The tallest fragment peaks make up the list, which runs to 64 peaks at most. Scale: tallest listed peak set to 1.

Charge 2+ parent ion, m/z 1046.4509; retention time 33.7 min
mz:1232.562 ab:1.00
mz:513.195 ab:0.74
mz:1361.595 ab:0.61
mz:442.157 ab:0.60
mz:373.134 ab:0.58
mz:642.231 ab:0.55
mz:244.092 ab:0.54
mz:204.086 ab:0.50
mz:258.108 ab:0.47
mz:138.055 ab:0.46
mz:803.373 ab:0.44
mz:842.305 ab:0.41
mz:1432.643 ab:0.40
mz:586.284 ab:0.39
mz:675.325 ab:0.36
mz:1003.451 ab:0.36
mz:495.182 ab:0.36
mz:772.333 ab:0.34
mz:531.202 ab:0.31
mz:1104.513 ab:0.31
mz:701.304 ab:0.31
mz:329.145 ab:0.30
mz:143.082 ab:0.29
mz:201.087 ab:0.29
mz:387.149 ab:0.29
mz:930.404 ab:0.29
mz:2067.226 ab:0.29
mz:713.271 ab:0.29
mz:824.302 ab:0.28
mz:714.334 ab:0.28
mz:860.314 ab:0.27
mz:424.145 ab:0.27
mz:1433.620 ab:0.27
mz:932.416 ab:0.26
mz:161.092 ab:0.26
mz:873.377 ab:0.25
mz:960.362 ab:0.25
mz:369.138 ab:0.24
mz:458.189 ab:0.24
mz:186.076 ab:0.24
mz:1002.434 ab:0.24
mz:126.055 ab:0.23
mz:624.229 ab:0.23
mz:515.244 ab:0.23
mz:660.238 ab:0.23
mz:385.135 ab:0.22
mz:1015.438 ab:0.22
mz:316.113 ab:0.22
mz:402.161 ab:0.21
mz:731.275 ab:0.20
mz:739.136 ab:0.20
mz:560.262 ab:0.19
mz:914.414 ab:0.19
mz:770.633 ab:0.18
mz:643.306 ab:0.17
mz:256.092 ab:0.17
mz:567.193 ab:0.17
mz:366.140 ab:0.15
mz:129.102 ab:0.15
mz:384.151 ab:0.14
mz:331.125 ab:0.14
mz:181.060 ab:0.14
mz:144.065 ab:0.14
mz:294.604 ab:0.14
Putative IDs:
  ESGEGAEAEGATAEGAKDEAAAA (prob. 90%)
Chemical formula: C82H130N24O40; Theoretical neutral mass: 2090.8876 Da; Error: -0.2 ppm; Explained intensity: 46%; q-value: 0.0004; Protein: Myristoylated alanine-rich C-kinase substrate (Marcks, P26645); Observed mass: 2090.887 Da; Stretches of unproven order: E1-A6, G10-A11, G15-A16, K17-A21
Peaks accounted for:
y2+ 161.092
b3-H2O+ 256.092
int(EGA) 258.108
b4-H2O+ 385.135
b5-H2O+ 442.157
b6-H2O+ 513.195
b6+ 531.202
b7-H2O+ 642.231
b7+ 660.238
y7+ 675.325
b8-H2O+ 713.271
b8+ 731.275
y17-H2O++ 772.333
y9+ 803.373
b9-H2O+ 842.305
b9+ 860.314
y10-H2O+ 914.414
y10+ 932.416
y11+ 1003.451
y12+ 1104.513
y14+ 1232.562
y15+ 1361.595
y16+ 1432.643

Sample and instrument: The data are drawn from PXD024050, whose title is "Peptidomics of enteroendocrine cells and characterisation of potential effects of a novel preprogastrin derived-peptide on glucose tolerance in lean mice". Organism(s): Mus musculus. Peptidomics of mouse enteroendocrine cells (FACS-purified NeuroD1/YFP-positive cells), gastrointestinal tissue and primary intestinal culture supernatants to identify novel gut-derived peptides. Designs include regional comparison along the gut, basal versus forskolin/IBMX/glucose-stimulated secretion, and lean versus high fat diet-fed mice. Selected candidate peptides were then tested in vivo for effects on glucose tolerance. The peptides went into the measurement without being digested by a protease. Which instrument? Q Exactive.